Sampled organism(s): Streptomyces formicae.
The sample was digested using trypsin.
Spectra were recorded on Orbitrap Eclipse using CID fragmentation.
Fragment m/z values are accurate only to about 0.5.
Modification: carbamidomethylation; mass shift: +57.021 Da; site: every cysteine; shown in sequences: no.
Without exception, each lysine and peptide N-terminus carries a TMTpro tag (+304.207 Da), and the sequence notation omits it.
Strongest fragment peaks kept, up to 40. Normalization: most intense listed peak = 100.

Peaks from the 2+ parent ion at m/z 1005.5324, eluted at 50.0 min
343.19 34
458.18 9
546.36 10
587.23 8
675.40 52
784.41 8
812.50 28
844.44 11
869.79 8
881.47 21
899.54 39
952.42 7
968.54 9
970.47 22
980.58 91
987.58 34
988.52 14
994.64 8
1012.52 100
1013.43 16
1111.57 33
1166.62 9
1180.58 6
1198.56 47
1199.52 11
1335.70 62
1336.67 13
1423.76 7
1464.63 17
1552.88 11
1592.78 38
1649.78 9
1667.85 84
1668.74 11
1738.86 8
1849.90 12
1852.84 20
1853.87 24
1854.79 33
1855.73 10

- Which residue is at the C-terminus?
  Residue: arginine (R).

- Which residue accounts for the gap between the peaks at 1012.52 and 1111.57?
  The two peaks differ by 99.05; this matches valine (V), residue mass 99.07.

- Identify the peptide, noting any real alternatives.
  * LGAEHSVPAGTVEDAPR (99%)

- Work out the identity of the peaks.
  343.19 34 y3
458.18 9 y4
546.36 10 b3
587.23 8 y5
675.40 52 b4
784.41 8 a5
812.50 28 b5
844.44 11 y8
869.79 8 b15^2
881.47 21 b6-18
899.54 39 b6
952.42 7 unknown
968.54 9 unknown
970.47 22 a7
980.58 91 b7-18
987.58 34 unknown
988.52 14 unknown
994.64 8 unknown
1012.52 100 y10
1013.43 16 y10 13C
1111.57 33 y11
1166.62 9 b9
1180.58 6 y12-18
1198.56 47 y12
1199.52 11 y12 13C
1335.70 62 y13
1336.67 13 y13 13C
1423.76 7 b12
1464.63 17 y14
1552.88 11 b13
1592.78 38 y16
1649.78 9 b14-18
1667.85 84 b14
1668.74 11 b14 13C
1738.86 8 b15
1849.90 12 unknown
1852.84 20 unknown
1853.87 24 unknown
1854.79 33 unknown
1855.73 10 unknown

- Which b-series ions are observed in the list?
  b3, b4, b5, b6, b9, b12, b13, b14 and b15.

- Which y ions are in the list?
  y3, y4, y5, y8, y10, y11, y12, y13, y14 and y16.